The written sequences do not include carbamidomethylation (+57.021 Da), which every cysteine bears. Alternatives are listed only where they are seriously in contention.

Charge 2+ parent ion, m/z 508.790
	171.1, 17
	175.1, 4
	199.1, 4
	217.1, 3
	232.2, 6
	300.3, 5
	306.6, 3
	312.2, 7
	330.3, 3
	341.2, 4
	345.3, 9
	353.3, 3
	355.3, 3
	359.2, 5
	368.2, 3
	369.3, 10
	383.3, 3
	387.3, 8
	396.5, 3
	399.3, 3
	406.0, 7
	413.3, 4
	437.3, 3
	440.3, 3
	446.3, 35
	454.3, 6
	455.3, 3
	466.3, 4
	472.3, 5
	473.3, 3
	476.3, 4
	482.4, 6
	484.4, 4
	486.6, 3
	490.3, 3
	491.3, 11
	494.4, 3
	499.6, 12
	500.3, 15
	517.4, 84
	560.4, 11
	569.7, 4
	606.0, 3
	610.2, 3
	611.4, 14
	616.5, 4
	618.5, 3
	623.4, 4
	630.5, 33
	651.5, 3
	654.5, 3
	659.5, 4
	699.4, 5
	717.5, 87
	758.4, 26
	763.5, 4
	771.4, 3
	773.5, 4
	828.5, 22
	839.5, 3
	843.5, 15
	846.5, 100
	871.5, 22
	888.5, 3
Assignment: GIESLATLGR
Chance of being right: 99%
Matched intensity: 61%
Bonds covered: 8 of 9
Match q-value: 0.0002
Neutral mass: 1015.565 Da
Fragment matches: 846.5 (y8), 717.5 (y7), 517.4 (y5), 446.3 (y4), 630.5 (y6), 828.5 (y8-H2O), 171.1 (b2), 369.3 (b4-H2O), 345.3 (y3), 387.3 (b4), 232.2 (y2), 482.4 (b5-H2O), 300.3 (b3), 699.4 (y7-H2O), 175.1 (y1), 654.5 (b7-H2O)

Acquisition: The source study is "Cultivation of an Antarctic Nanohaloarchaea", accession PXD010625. Sample details: run type: fraction series; organism: Candidatus Nanohaloarchaeum antarcticus with Halorubrum lacusprofundi (enrichment co-culture); material: cells (whole cell protein extract); extract: SDS-PAGE gel slice, in-gel trypsin digest; fraction: gel slice 95-175 kDa. The peptides come from proteins digested with trypsin. The instrument was Orbitrap Fusion Lumos. Low-resolution MS/MS; allow 0.5 m/z on fragment masses.